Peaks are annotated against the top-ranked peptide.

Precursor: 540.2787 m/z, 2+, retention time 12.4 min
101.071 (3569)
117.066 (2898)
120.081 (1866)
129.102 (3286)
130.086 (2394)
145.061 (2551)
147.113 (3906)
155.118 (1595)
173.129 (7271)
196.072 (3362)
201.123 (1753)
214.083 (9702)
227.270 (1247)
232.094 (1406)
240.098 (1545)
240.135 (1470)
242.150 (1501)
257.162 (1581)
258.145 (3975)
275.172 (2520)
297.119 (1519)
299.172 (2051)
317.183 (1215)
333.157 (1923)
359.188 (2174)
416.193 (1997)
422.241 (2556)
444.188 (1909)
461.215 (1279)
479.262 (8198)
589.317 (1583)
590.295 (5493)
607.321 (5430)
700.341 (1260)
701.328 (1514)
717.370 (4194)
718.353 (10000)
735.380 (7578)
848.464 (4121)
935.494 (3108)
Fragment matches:
| m/z | ion |
|---|---|
| 718.353 | y6-NH3 |
| 214.083 | b3-H2O |
| 479.262 | y4 |
| 735.380 | y6 |
| 173.129 | internal SL-CO |
| 590.295 | y5-NH3 |
| 607.321 | y5 |
| 848.464 | y7 |
| 258.145 | y2-NH3 |
| 147.113 | y1 |
| 101.071 | Imm-Q |
| 129.102 | y1-H2O |
| 935.494 | y8 |
| 117.066 | a2 |
| 422.241 | y3 |
| 145.061 | b2 |
| 275.172 | y2 |
| 130.086 | y1-NH3 |
| 333.157 | internal QGF |
| 120.081 | Imm-F |
| 201.123 | internal SL |
| 257.162 | y2-H2O |
| 242.150 | internal LQ |
| 232.094 | b3 |
| 461.215 | internal QQGF |
Interpretation: GSSLQQGFQK (99%)
Molecular formula: C46H74N14O16 | Explained intensity: 78% | Bonds covered: 8 of 9 | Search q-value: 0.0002 | Neutral mass: 1078.543 Da | Order taken from the database: G1-S2

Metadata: Proteins were subjected to digestion with trypsin. MS/MS fragmentation: HCD.